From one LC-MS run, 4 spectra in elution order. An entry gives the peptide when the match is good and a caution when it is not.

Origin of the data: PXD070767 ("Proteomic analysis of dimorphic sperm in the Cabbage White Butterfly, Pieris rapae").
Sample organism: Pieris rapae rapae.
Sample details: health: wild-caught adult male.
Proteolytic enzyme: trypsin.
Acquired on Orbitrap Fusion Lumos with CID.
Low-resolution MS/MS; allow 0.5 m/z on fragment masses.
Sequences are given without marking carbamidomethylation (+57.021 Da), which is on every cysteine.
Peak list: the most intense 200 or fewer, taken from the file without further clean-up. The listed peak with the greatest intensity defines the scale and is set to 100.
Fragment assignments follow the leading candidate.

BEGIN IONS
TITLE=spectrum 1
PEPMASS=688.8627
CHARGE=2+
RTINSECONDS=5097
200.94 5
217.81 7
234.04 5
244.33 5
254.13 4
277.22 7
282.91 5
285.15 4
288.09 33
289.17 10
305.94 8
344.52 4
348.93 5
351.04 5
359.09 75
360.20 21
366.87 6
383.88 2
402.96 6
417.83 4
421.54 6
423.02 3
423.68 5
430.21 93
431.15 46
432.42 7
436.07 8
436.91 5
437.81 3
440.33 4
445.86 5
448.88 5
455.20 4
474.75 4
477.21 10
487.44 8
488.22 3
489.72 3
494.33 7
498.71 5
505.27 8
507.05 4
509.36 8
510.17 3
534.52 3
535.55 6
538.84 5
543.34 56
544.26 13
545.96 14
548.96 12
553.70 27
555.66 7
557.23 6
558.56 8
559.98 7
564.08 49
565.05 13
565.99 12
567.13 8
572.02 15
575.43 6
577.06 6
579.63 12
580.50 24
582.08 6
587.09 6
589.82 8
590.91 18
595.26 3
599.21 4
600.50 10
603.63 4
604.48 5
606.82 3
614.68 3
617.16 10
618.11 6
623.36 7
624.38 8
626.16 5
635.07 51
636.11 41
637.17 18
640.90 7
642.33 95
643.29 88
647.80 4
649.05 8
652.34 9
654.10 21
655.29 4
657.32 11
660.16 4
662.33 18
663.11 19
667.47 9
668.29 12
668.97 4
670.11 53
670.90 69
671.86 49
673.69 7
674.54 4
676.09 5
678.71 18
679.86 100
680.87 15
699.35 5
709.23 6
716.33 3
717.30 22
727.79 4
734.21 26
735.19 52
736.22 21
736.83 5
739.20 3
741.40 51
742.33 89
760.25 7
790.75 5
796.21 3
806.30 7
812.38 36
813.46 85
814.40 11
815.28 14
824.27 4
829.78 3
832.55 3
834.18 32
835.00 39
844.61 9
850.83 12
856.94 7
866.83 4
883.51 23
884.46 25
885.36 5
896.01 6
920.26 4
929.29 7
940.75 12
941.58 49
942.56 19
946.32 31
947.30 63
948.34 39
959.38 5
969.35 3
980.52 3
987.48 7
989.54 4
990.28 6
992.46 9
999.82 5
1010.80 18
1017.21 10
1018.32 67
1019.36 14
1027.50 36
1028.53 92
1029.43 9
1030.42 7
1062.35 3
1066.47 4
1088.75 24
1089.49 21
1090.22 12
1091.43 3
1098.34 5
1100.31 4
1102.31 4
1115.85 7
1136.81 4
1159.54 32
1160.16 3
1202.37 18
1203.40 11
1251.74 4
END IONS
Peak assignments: 288.09: y2, 348.93: b3, 359.09: y3, 360.20: y3 13C, 430.21: y4, 436.07: b4, 543.34: y5, 544.26: y5 13C, 564.08: b6, 565.05: b6 13C, 617.16: b7-H2O, 624.38: y6-H2O, 635.07: b7, 642.33: y6, 734.21: b8, 741.40: y7, 812.38: y8, 815.28: b9-H2O, 883.51: y9, 946.32: b10, 1027.50: y11
Suggested sequence: GCMSGAAVVLAALR with an M+1 precursor (prob. 99%)
Mods: only the fixed ones | Matched intensity: 25% | Neutral mass: 1375.711 Da (M+1 peak)

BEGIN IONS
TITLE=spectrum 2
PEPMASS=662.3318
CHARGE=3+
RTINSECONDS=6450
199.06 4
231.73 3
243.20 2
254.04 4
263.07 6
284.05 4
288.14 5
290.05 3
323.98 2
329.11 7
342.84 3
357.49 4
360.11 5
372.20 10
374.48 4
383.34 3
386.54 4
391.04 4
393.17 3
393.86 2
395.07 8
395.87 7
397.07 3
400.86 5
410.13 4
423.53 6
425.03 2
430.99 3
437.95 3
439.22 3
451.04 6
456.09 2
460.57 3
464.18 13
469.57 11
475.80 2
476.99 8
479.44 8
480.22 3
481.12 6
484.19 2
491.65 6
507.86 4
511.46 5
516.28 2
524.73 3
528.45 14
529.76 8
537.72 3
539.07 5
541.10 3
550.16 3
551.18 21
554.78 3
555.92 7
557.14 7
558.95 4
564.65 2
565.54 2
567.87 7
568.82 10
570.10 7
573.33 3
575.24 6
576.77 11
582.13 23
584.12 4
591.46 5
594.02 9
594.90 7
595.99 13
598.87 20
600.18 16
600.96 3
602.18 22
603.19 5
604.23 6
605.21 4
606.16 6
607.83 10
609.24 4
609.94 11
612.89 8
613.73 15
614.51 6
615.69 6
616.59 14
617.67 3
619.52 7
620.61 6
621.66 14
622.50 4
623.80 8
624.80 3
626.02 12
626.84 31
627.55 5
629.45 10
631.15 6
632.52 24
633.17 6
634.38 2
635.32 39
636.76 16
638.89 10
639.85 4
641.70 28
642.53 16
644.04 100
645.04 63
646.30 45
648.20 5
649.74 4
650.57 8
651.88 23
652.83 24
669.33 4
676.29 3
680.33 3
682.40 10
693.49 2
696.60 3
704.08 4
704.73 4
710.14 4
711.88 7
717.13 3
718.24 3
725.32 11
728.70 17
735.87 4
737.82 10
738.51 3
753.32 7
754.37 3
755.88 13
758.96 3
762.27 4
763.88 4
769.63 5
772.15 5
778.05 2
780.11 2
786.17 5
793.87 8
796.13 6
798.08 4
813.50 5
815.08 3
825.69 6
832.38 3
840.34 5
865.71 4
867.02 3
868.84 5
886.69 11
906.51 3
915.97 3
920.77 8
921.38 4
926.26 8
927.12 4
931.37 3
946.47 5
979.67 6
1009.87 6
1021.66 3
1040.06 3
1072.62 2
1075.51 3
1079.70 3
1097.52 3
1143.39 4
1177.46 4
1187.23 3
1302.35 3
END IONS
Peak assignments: 393.17: y3, 464.18: y4, 529.76: b9(2+), 551.18: y5, 575.24: b5, 576.77: y10(2+), 651.88: b11(2+), 682.40: y6, 832.38: b7, 926.26: y8, 927.12: y8 13C
Suggested sequence: IKADFEQLLEDMSAAFR with an M+1 precursor (prob. 50%)
Neutral mass: 1983.974 Da (M+1 peak)

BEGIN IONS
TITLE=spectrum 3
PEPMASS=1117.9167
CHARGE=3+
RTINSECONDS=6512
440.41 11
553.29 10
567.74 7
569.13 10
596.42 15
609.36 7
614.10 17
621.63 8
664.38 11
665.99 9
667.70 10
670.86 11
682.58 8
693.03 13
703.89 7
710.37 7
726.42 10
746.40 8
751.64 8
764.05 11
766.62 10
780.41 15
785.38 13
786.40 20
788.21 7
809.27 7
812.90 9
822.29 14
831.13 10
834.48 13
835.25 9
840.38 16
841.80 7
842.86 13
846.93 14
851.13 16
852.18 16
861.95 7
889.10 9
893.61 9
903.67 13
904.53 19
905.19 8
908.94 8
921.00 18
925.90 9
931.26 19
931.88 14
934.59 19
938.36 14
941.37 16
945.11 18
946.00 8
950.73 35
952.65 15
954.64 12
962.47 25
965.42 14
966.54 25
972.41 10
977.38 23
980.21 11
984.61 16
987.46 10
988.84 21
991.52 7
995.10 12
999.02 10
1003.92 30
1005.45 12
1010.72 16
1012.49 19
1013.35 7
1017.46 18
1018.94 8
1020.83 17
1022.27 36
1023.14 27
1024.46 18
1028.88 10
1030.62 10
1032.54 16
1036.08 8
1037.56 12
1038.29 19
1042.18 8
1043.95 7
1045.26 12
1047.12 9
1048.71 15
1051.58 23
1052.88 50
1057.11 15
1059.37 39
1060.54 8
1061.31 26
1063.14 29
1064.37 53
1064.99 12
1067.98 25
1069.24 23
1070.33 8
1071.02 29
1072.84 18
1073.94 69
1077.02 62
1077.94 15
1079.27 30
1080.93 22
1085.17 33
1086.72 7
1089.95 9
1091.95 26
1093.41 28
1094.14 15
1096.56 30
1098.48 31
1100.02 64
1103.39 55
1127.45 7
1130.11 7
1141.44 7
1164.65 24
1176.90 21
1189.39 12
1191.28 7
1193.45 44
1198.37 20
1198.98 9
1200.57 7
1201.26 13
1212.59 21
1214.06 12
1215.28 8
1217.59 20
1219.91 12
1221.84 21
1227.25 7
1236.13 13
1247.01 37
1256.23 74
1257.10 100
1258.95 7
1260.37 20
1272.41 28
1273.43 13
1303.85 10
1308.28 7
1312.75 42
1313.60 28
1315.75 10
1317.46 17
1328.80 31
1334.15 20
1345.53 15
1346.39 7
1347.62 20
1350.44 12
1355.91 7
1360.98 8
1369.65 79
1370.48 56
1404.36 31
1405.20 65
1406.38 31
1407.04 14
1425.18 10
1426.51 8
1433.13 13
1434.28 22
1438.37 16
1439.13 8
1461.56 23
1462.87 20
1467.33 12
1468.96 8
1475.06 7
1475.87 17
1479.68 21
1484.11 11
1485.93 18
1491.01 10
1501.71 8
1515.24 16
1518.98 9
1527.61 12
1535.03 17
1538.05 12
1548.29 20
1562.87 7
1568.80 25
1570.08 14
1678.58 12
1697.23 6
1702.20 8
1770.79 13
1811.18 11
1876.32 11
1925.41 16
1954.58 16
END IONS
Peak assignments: 440.41: y4, 710.37: b7-NH3, 780.41: y7, 840.38: b8, 893.61: b16(2+), 904.53: y15(2+), 1141.44: y19(2+), 1212.59: b21(2+), 1217.59: b11, 1256.23: y21(2+), 1312.75: y22(2+), 1369.65: y23(2+), 1405.20: y24(2+)
Suggested sequence: TTILLANLDDFQVVNQIYAQYFPKDPPAR with an M+1 precursor (prob. 90%)
Mods: none | Matched intensity: 11% | Neutral mass: 3350.728 Da (M+1 peak)

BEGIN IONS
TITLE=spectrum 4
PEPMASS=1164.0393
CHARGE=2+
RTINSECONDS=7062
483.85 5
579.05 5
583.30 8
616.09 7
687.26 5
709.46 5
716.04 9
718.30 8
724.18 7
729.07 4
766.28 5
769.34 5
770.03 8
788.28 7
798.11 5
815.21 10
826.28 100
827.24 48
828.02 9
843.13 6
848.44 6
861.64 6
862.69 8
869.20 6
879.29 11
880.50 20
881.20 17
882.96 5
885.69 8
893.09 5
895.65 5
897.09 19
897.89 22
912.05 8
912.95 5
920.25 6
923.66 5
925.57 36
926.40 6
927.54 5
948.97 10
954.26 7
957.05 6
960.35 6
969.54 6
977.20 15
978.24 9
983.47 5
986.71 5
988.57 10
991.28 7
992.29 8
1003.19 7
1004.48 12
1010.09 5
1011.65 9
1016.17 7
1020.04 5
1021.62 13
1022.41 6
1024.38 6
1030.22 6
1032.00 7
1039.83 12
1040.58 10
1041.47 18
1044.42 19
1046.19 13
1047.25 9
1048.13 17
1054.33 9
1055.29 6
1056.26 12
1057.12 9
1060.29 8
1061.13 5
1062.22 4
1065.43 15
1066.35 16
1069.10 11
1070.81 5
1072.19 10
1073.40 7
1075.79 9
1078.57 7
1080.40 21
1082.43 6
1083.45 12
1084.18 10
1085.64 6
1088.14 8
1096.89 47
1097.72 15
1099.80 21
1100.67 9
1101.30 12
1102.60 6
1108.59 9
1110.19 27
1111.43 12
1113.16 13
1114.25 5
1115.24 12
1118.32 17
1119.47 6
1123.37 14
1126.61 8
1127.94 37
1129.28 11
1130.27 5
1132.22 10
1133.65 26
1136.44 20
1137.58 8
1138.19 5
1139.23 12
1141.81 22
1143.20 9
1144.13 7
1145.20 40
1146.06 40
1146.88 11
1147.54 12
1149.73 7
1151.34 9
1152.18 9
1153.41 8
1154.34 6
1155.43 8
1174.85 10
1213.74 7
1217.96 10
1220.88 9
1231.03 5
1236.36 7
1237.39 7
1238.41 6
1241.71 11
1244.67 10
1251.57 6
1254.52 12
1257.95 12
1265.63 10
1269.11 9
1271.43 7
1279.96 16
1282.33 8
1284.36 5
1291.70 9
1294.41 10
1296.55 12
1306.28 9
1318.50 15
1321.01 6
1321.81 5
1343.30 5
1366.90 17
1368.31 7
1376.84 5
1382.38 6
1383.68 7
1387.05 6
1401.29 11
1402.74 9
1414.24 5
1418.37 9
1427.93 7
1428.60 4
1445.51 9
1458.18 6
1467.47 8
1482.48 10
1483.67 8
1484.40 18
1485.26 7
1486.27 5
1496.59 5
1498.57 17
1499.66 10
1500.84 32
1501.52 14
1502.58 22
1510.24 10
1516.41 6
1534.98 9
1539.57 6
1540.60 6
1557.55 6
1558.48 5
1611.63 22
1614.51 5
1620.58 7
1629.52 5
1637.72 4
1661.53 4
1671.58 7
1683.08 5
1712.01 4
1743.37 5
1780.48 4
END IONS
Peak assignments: 583.30: y4, 687.26: a6, 769.34: y5, 826.28: y6, 827.24: y6 13C, 925.57: y7, 1054.33: b9-H2O, 1072.19: b9, 1127.94: y18(2+), 1254.52: y10, 1482.48: b13-H2O, 1483.67: b13-H2O 13C, 1498.57: y12, 1499.66: y12 13C, 1500.84: b13, 1539.57: b14-H2O, 1557.55: b14, 1558.48: b14 13C, 1611.63: y13
Suggested sequence: AWNDDILDETLDVGWNFFR with an M+1 precursor (prob. 98%)
Mods: none | Matched intensity: 18% | Neutral mass: 2326.064 Da (M+1 peak)